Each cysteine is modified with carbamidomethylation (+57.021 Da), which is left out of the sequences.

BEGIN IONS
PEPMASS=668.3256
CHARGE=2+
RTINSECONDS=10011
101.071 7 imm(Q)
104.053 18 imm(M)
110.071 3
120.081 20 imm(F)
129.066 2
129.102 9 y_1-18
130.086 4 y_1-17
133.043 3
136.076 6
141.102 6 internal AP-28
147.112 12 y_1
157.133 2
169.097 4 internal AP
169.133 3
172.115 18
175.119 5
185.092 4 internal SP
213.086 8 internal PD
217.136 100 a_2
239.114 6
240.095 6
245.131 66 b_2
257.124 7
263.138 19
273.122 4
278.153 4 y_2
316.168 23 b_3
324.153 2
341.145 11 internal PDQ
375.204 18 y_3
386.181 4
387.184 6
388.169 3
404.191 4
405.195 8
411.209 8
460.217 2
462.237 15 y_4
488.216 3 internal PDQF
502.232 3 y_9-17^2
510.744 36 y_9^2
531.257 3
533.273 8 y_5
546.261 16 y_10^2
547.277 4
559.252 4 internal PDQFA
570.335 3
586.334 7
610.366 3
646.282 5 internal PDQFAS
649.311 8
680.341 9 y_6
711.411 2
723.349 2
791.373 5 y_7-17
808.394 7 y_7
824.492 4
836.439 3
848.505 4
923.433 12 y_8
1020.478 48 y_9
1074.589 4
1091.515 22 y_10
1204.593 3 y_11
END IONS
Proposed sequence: MLAPDQFASPMK
ID confidence: 99%
Next best: -
Molecular formula: C59H94N14O17S2 | Calculated monoisotopic mass: 1334.6363 Da | Precursor error: +0.3 ppm | Taxon: Homo sapiens | Neutral mass: 1334.637 Da

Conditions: Source organism: Homo sapiens. Sample conditions: strain: K562; treatment: none (nuclear proteome); extract: nuclear extract, FASP digest; method: label-free, SAX fractionation; fraction: SAX pH 11. Fragmentation | HCD.